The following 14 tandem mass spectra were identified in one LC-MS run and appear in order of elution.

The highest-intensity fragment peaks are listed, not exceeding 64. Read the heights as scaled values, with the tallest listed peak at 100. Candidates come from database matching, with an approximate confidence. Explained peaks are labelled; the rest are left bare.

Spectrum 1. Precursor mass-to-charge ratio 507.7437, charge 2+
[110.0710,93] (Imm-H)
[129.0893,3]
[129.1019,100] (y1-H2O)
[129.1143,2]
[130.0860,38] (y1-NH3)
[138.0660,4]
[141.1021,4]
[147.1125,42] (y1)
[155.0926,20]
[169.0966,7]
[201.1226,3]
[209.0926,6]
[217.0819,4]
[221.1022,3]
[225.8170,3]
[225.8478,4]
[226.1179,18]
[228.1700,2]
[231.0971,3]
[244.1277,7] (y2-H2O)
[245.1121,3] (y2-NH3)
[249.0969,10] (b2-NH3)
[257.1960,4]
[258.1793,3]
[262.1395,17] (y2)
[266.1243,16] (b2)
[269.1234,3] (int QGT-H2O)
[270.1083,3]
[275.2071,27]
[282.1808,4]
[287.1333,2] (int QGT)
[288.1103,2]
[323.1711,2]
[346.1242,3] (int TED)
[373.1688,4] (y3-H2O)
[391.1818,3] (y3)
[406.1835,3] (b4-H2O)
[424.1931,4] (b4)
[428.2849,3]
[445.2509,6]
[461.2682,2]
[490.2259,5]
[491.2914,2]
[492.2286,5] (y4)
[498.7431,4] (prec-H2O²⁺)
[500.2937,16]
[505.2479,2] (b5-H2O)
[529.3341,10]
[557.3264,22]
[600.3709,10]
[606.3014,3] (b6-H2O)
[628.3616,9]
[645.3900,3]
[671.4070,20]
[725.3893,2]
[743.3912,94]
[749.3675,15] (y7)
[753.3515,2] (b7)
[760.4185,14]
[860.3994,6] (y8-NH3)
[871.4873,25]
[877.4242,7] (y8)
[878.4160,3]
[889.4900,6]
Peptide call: HQGTVTEDK (0.99)

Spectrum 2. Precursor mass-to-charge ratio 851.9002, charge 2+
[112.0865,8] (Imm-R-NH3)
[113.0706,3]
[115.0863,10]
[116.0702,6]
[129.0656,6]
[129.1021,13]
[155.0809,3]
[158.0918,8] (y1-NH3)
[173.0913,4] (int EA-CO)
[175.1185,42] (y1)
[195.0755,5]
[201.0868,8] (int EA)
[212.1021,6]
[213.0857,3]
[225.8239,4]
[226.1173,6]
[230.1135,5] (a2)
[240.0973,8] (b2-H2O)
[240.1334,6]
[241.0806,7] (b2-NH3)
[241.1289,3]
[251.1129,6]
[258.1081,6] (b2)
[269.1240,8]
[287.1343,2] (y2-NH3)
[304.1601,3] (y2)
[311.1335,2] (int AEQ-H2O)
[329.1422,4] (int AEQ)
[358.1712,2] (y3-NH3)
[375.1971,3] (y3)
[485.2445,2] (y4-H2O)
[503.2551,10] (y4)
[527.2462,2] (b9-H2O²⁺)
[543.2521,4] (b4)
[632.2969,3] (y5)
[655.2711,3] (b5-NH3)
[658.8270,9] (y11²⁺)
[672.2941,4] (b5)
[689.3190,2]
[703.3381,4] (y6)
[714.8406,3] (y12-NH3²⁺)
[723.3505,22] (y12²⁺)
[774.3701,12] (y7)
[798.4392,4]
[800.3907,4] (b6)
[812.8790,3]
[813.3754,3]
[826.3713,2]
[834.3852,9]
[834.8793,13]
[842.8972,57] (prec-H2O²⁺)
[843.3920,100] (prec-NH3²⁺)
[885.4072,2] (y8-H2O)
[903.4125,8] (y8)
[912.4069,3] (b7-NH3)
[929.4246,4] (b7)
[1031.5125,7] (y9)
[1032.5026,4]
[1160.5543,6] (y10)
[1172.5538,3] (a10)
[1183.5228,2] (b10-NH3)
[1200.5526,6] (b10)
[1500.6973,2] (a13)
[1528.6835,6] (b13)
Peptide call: QEEREKEAAEQAER (0.99)

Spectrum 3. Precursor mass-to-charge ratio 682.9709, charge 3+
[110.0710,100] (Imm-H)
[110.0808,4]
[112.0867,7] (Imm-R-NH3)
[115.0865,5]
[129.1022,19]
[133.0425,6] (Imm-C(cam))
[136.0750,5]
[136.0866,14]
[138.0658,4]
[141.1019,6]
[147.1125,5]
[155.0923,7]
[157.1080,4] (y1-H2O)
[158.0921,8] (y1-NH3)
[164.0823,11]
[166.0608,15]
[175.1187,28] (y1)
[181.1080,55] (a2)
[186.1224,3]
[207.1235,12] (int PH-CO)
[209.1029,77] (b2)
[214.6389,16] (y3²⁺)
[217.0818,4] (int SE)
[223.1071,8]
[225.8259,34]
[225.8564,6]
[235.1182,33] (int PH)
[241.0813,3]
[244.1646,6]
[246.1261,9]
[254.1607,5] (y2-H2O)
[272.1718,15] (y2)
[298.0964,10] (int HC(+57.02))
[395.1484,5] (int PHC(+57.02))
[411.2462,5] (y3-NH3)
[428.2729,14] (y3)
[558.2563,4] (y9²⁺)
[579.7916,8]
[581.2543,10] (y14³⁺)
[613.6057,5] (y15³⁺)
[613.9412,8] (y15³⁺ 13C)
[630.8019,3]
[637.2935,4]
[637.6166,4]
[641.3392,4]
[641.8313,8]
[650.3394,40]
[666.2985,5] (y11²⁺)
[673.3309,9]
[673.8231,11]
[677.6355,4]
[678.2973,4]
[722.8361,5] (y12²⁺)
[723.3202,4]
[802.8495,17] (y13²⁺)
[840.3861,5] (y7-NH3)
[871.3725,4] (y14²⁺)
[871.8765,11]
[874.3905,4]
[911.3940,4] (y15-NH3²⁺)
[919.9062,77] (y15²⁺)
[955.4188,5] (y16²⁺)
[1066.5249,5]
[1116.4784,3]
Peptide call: HAPHC(+57.02)LSEEEGEQDRPR (0.99)

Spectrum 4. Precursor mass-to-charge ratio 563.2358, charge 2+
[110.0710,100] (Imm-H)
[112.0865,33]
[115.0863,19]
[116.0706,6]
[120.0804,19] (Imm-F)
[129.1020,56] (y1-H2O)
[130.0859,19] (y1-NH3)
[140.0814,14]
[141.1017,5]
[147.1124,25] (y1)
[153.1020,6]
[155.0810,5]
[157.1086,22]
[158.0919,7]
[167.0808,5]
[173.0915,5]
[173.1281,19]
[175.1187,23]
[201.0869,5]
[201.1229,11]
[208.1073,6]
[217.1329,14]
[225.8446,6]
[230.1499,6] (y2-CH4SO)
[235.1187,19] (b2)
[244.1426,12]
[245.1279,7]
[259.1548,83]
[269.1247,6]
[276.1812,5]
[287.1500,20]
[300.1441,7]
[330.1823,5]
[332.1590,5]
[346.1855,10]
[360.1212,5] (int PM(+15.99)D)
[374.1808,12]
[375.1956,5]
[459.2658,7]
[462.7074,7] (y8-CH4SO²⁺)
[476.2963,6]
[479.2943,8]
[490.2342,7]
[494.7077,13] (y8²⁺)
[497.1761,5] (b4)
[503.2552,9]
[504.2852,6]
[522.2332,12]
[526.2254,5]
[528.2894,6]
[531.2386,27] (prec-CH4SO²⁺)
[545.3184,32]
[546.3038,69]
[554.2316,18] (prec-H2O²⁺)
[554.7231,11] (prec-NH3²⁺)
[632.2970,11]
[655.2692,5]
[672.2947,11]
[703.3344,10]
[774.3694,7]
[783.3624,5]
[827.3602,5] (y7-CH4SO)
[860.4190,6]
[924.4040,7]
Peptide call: HPM(+15.99)DFSTM(+15.99)K (0.99)

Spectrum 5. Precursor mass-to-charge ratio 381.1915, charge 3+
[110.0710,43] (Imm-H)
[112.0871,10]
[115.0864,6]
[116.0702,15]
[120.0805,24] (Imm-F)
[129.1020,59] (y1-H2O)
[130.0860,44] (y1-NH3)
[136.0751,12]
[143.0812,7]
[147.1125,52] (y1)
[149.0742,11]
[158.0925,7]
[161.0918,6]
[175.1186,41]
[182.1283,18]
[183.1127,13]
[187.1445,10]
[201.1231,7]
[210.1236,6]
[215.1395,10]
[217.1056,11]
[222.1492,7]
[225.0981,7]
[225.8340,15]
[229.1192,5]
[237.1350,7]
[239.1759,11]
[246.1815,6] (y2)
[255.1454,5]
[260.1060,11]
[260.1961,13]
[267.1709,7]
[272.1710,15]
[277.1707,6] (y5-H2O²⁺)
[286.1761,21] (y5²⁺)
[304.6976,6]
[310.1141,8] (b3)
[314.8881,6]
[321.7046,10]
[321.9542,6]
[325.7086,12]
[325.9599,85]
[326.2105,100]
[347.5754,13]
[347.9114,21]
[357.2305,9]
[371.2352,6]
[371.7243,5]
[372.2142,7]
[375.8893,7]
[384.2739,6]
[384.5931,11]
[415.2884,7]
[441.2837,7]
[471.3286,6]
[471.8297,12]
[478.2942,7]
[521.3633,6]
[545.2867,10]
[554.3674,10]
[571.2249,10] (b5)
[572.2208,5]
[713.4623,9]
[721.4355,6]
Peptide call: DGHFNPEVVK (0.90)

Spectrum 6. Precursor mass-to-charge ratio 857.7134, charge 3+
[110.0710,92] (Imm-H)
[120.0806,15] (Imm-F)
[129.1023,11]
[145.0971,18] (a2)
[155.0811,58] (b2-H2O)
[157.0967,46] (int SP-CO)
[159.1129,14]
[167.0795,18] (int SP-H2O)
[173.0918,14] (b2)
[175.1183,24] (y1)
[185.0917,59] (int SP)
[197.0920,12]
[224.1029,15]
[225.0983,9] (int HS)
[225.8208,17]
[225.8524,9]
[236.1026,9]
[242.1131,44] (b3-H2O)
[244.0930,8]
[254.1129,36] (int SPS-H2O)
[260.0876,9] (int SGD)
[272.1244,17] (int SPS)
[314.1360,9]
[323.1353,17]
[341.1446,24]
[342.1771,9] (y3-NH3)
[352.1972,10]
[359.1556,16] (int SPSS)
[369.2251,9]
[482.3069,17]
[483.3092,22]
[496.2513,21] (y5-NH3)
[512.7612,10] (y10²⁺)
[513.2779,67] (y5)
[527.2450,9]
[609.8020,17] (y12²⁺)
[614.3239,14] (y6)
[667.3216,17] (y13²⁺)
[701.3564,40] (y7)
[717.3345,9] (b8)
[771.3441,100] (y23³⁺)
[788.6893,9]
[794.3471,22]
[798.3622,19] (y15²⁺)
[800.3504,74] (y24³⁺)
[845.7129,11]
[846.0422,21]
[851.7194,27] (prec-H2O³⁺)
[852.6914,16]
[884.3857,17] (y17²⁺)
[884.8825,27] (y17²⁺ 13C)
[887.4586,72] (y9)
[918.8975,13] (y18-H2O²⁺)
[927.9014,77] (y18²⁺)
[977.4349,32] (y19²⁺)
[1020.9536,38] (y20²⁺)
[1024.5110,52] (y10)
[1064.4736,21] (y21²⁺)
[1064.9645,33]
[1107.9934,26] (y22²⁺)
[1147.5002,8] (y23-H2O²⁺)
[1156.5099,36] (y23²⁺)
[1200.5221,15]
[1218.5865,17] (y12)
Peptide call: ATSPSSSVSGDFDDGHHSVSTPGPSR (0.99)

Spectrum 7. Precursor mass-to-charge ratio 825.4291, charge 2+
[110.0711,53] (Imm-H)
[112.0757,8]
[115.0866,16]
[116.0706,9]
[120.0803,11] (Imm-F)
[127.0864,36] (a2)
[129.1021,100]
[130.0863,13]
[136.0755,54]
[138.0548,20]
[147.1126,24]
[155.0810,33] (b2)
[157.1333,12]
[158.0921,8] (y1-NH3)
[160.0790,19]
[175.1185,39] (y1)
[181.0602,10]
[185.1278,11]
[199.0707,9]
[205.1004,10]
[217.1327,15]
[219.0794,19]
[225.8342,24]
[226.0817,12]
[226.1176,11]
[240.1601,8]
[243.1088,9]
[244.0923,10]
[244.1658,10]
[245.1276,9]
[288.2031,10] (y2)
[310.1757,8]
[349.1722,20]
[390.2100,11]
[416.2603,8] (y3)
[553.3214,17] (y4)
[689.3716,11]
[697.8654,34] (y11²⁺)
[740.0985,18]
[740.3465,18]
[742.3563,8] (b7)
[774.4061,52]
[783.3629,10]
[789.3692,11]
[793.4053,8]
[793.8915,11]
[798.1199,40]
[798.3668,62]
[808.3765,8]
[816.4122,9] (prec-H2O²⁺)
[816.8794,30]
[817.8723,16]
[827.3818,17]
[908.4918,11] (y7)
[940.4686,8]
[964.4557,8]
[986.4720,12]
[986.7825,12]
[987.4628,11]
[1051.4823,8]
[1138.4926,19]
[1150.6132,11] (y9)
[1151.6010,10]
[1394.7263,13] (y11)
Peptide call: GPTPFNQNQLHQLR (0.99)

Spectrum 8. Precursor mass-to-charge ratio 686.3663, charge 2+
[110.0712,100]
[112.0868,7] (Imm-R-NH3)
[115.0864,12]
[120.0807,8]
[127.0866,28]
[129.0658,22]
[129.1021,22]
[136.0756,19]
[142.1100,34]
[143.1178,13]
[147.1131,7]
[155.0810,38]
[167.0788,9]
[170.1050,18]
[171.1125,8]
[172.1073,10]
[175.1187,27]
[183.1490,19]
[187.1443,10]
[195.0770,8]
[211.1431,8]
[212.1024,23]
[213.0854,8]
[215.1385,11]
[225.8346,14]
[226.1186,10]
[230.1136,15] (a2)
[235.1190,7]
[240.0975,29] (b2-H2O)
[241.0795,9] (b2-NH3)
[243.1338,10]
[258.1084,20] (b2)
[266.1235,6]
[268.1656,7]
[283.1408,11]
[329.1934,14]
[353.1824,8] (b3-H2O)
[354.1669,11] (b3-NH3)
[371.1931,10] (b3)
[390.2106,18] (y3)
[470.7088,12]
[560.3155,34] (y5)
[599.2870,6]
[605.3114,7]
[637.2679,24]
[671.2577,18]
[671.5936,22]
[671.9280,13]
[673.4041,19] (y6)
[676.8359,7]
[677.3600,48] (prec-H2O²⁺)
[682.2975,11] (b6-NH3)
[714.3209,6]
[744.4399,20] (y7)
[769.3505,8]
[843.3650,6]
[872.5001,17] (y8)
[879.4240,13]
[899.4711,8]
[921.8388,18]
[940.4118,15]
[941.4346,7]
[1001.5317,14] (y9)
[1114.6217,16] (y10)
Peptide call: QELEQALGIRNT (0.99)

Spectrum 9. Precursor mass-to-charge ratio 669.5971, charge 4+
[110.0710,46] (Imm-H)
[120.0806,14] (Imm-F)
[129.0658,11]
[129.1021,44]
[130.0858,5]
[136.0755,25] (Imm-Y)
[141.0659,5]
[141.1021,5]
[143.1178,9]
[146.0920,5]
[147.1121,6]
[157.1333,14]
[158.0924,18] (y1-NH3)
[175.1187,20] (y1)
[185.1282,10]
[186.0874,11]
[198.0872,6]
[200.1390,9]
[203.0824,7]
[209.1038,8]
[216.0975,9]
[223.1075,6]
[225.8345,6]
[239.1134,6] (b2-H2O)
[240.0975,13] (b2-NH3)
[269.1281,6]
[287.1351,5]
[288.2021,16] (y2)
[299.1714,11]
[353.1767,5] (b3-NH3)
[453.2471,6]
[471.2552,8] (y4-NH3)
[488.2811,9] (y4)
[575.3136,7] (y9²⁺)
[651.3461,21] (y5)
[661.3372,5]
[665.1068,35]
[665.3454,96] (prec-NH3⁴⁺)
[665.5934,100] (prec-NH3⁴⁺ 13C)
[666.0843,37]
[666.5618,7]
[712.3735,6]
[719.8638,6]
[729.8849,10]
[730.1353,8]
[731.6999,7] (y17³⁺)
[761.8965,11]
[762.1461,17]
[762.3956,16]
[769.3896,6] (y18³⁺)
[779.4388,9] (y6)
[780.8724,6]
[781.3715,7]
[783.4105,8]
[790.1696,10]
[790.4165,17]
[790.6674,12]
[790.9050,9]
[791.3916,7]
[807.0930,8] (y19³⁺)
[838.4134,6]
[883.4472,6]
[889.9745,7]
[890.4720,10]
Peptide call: QQLLTERQNFHMEQLKYAELR (0.90)

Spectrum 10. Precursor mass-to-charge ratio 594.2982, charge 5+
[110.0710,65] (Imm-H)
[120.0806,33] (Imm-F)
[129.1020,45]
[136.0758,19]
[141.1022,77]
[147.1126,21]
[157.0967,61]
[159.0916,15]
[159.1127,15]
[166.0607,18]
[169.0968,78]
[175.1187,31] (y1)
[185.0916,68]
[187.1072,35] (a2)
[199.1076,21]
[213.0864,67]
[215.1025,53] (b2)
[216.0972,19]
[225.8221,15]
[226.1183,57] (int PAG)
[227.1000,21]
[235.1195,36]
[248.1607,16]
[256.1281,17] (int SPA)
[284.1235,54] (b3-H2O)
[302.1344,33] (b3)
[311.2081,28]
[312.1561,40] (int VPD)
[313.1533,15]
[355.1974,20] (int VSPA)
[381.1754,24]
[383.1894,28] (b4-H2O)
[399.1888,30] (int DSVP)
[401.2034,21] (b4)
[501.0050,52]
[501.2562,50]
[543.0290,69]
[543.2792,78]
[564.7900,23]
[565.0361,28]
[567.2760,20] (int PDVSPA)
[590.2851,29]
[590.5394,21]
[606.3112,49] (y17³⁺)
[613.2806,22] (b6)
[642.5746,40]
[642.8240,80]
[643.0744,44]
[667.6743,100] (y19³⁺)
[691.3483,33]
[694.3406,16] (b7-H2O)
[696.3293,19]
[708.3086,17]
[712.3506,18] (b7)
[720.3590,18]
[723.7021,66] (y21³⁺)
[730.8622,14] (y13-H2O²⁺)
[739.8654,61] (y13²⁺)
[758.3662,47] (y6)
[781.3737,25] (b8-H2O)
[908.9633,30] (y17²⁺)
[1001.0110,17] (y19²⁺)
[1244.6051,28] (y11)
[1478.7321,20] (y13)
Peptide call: VDSVPDVSPAPSPAGIPHGSQTIGNHFQR (0.90)

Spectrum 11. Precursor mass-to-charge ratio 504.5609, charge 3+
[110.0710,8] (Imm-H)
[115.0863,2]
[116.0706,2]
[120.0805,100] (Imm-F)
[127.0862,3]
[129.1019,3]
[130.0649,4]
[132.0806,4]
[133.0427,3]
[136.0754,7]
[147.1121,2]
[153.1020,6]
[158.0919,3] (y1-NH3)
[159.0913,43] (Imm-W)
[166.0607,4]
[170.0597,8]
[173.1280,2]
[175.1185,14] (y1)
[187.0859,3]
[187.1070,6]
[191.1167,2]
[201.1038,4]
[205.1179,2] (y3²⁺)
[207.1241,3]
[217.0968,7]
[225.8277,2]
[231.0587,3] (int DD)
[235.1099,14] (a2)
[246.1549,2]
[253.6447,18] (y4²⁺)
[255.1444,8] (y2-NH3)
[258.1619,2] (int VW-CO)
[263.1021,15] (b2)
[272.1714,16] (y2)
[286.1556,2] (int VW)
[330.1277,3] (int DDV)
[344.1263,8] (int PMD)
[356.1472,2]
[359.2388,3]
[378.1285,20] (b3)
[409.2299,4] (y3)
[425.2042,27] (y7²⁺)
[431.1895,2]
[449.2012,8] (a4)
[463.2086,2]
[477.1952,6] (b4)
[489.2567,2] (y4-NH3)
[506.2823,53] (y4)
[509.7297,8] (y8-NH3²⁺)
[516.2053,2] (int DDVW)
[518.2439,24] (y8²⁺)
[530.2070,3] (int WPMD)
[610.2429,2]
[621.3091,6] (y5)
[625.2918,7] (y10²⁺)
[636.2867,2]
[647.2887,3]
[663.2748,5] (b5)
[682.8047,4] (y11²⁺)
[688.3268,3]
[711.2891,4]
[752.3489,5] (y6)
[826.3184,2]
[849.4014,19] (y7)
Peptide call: FDDVWPMDPHPR (0.99)

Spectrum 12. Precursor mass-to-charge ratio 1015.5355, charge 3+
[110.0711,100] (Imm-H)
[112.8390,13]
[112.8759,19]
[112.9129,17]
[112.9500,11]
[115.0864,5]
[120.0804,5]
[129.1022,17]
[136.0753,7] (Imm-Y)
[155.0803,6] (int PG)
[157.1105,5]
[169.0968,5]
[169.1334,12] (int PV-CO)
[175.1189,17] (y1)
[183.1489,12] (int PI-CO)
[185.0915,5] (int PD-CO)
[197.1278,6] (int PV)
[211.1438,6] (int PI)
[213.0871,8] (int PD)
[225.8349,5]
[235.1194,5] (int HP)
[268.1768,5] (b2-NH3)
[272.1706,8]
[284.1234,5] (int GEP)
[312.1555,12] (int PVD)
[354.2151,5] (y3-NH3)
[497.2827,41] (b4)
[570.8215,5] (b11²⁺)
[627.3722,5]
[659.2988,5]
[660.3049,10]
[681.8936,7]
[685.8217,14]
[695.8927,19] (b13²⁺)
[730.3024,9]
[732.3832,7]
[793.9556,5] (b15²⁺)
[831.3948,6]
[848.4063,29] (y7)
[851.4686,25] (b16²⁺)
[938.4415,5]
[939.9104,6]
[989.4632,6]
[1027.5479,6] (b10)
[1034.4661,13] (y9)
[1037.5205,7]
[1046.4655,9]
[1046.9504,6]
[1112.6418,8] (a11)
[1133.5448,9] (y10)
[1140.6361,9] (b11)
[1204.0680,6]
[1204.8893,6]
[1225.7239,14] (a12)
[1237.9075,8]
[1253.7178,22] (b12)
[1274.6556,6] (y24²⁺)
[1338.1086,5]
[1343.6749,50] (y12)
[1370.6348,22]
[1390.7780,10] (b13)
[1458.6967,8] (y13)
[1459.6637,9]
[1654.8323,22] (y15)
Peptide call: RKPDGTTTLGLLHPVDPIVGEPGYC(+57.02)PVR (0.90)

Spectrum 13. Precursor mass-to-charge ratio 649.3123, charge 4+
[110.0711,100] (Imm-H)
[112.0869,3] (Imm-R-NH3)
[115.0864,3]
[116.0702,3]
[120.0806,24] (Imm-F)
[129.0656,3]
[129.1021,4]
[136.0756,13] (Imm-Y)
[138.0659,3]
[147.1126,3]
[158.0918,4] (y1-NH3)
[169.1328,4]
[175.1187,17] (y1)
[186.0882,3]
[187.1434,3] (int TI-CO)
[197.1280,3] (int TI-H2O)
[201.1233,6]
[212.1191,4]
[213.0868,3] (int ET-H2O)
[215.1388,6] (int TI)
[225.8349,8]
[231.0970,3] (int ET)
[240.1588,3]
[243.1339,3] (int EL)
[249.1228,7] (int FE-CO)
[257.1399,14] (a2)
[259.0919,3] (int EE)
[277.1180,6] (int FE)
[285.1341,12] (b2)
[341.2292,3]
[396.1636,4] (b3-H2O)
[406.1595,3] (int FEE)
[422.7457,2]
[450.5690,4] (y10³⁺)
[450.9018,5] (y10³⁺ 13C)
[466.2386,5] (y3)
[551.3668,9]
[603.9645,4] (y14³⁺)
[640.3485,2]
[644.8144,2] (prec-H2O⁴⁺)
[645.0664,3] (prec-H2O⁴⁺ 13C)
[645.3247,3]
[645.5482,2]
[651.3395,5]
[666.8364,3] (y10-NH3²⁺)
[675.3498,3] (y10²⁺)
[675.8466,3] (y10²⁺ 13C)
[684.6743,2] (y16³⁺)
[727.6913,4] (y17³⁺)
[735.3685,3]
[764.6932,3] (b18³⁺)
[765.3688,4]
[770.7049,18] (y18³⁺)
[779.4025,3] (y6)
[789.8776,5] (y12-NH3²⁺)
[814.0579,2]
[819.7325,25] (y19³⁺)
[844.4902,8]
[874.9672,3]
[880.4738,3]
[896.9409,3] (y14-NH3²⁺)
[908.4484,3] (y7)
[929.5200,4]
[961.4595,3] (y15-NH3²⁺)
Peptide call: HFEELETIMDREREALEYQR (0.99)

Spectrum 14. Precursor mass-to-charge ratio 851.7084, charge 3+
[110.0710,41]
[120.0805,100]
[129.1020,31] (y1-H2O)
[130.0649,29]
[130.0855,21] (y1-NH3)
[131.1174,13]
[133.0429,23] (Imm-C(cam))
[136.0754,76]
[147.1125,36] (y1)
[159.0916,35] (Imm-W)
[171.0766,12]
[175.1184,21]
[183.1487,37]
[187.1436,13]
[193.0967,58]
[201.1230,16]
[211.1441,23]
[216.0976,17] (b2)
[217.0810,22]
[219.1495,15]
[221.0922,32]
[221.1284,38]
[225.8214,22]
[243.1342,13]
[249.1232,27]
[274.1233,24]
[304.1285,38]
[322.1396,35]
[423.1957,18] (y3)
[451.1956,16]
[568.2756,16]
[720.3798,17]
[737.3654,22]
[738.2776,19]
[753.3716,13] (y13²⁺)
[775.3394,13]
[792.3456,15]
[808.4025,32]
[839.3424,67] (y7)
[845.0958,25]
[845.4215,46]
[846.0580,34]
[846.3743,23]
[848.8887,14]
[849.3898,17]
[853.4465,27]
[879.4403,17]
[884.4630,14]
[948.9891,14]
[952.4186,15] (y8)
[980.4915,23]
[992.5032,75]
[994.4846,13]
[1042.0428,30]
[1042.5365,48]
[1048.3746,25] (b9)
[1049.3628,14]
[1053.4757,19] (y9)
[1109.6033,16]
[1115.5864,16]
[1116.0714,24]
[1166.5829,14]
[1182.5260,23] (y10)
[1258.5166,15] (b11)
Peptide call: NTGDADQWC(+57.02)PLLETLTDAEM(+15.99)EK (0.90)
Looks chimeric with: LC(+57.02)YVALDFEQEMATAASSSSLEK (3+), giving 274.1233 is b2 | 737.3654 is y7 | 808.4025 is y8 | 879.4403 is y9 | 980.4915 is y10

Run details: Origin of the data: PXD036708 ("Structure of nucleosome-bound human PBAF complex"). Origin (species): Homo sapiens. Sample details: strain: Expi293F; material: purified recombinant PBAF complex bound to acetylated nucleosome; treatment: DSS cross-linking with ADP-BeF3. Proteins were subjected to digestion with trypsin. Mass spectrometer: Q Exactive. Fragmentation method: HCD.